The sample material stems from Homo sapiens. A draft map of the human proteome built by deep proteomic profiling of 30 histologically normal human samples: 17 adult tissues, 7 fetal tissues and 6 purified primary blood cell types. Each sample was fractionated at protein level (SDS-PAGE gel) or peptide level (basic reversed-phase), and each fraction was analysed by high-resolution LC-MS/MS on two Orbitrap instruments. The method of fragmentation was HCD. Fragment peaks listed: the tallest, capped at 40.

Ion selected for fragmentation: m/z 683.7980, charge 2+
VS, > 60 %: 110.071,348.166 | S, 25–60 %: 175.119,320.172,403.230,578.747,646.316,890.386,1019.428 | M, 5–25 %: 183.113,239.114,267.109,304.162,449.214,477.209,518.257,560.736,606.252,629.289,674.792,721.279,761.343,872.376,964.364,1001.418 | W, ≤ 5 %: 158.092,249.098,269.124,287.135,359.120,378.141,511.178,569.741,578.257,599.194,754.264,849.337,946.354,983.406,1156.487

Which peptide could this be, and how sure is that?
(-17.03)-QVHEEDQDVER (prob. 99%)

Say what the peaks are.
110.071	Imm-H
158.092	y1-17
175.119	y1
183.113	a2
239.114	internal-HE-28
249.098	internal-HE-18
267.109	internal-HE
287.135	y2-17
304.162	y2
320.172	a3
348.166	b3
359.120	internal-DQD
403.230	y3
449.214	a4
477.209	b4
511.178	internal-HEED
518.257	y4
569.741	y9-18^2
578.257	a5
578.747	y9^2
606.252	b5
629.289	y5-17
646.316	y5
674.792	parent-18^2
721.279	b6
761.343	y6
849.337	b7
872.376	y7-18
890.386	y7
946.354	b8-18
964.364	b8
1001.418	y8-18
1019.428	y8
1156.487	y9

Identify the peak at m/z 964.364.
What appears at m/z 964.364 is b8, namely the first 8 residues (QVHEEDQD), charge 1+.

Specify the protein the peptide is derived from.
ATP-binding cassette sub-family B member 6 (ABCB6, Q9NP58), residues 217 to 227.

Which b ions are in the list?
b3, b4, b5, b6, b7 and b8.

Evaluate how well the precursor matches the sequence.
The deviation from the calculated m/z of 683.7971 is +1.3 ppm.